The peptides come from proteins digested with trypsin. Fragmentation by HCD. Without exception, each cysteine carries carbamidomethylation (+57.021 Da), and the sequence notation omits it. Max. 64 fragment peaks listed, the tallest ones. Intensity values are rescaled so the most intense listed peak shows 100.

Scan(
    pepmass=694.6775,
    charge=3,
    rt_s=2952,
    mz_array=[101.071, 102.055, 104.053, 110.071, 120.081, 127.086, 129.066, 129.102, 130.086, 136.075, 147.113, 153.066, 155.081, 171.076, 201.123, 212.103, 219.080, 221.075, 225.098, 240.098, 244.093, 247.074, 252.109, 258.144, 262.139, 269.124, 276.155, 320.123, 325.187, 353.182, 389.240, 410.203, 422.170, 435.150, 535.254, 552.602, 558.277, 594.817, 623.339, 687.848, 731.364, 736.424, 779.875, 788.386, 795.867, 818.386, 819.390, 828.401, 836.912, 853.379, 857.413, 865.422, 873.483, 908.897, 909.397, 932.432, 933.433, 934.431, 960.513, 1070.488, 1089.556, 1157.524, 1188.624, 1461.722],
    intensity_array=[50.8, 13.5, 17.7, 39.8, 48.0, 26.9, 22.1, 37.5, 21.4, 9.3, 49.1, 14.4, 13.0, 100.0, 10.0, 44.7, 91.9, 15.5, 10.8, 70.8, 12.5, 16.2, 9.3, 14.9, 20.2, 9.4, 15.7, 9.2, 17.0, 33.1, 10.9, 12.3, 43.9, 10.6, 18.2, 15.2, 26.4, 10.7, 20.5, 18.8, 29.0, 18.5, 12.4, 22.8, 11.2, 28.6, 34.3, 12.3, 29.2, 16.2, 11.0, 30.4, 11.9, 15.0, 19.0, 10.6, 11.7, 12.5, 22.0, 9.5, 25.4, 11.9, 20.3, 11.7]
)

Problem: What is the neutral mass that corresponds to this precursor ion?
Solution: Mass (neutral) 2081.011 Da, computed as (m/z − 1.00728) × 3.

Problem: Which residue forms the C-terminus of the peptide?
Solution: K, lysine.

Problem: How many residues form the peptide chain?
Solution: 19 residues long.

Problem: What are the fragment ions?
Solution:
mz,ion
147.11,y1
276.16,y2
389.24,y3
623.34,y5
736.42,y6
873.48,y7
960.51,y8
1089.56,y9
1188.62,y10
594.82,y10²⁺
687.85,y12²⁺
1461.72,y13
731.36,y13²⁺
788.39,y14²⁺
836.91,y15²⁺
865.42,y16²⁺
240.10,b2
353.18,b3
410.20,b4
129.10,y1-H2O
130.09,y1-NH3
258.14,y2-H2O
779.88,y14-NH3²⁺
828.40,y15-NH3²⁺
212.10,a2
325.19,a3
127.09,internal GP-CO
155.08,internal GP
201.12,internal LS
225.10,internal SH
269.12,internal GPN
101.07,immonium Q
102.06,immonium E
110.07,immonium H
120.08,immonium F

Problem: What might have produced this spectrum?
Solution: [Gln->pyro-Glu]-QQLGPNSGEVESHLSFLEK
P(correct): 0.99
Competing matches: none
Further peaks fit a co-eluting peptide: DMQDGFDISHNPWICDK, charge 3, m/z 693.30; its peaks: b2 247.07, y2 262.14, y3 422.17, y4 535.25, y6 818.39, y7 932.43